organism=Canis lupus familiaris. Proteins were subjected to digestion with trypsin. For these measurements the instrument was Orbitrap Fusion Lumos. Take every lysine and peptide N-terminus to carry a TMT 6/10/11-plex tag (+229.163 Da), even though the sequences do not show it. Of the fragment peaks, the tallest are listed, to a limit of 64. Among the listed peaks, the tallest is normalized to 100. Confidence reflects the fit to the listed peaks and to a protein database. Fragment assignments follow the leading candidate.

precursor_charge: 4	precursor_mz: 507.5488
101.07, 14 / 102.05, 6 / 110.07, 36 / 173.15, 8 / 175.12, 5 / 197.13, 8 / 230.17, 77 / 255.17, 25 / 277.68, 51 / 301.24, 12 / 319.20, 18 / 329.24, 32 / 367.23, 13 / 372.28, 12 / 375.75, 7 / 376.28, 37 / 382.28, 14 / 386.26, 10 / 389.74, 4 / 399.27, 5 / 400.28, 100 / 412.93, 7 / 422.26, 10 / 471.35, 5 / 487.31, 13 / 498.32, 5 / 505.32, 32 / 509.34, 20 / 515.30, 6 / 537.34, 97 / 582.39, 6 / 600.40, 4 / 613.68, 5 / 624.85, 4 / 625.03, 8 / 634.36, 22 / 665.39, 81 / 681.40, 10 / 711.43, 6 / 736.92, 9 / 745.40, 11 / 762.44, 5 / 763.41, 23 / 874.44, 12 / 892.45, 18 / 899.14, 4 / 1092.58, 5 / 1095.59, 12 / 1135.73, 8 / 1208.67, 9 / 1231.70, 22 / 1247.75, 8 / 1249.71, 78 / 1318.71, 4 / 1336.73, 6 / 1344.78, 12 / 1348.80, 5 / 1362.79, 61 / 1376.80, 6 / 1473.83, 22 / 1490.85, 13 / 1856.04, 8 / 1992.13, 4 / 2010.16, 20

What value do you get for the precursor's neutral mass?
Multiplying (m/z − 1.00728) by 4 gives a neutral mass of 2026.166 Da.

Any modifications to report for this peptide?
No.

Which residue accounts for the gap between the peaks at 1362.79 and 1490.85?
A residue mass of 128.06, that of glutamine (Q), matches the observed gap of 128.06.

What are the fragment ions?
y1 +K	376.28
y2 +E	505.32
y3 +E	634.36
y4 +E	763.41
y5 +E	892.45
y6 +K	1249.71
y7 +I	1362.79
y8 +Q	1490.85
b1 +V	329.24
b2 +A	400.28
b3 +H	537.34
b4 +Q	665.39
b5++ +I	389.74
b6 +K	1135.73
b7+++ +E	422.26
y2-H2O	487.31
y4-H2O	745.40
y5-H2O	874.44
y6-H2O	1231.70
y7-H2O	1344.78
y8-NH3	1473.83
y8-H2O++	736.92
b7-NH3	1247.75
b8-NH3	1376.80
a1	301.24
a2	372.28
a3	509.34
int. IK	471.35
int. IKE-H2O	582.39
int. IKE	600.40
imm(Q)	101.07
imm(E)	102.05
imm(H)	110.07
whole tag	230.17

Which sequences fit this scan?
VAHQIKEEEEK (very strong, 99%)

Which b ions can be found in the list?
b1, b2, b3, b4, b5, b6 and b7.

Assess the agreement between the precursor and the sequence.
We calculate m/z 507.5490, so the error is -0.3 ppm.